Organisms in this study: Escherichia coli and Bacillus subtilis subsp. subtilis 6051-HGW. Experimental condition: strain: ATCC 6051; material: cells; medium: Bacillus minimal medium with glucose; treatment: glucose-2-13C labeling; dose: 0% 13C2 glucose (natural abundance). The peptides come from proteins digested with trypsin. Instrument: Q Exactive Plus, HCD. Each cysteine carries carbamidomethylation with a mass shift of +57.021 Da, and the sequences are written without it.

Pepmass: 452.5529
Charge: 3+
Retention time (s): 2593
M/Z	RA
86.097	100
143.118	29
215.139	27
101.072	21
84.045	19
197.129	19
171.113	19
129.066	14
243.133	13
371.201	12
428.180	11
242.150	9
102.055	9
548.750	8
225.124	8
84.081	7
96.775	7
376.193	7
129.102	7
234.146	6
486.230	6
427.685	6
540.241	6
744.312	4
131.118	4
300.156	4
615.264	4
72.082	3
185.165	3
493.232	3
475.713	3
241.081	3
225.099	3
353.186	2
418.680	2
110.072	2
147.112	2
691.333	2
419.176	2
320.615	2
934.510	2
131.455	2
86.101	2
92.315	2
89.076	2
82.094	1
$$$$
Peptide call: AGLELQEEDHSK, probability 0.99
Mods: none
Calculated mass: 1354.6365 Da
Source protein: Protein AroA(G) (aroA, P39912)
Residues: 81-92
Taxon: Bacillus subtilis
Residues whose order the peaks leave open: A1-G2, L5-Q6
Fragment matches:
m/z 147.112: y1
m/z 234.146: y2
m/z 371.201: y3
m/z 486.230: y4
m/z 615.264: y5
m/z 744.312: y6
m/z 493.232: y8^2
m/z 129.066: b2
m/z 242.150: b3
m/z 129.102: y1-18
m/z 427.685: y7-18^2
m/z 428.180: y7-17^2
m/z 548.750: y9-18^2
m/z 353.186: b4-18
m/z 101.072: a2
m/z 143.118: int GL-28
m/z 171.113: int GL
m/z 215.139: int LE-28
m/z 225.099: int HS
m/z 225.124: int LE-18
m/z 243.133: int LE
m/z 300.156: int GLE
m/z 84.045: Imm-E-18
m/z 84.081: Imm-K-17
m/z 86.097: Imm-L/I
m/z 102.055: Imm-E
m/z 110.072: Imm-H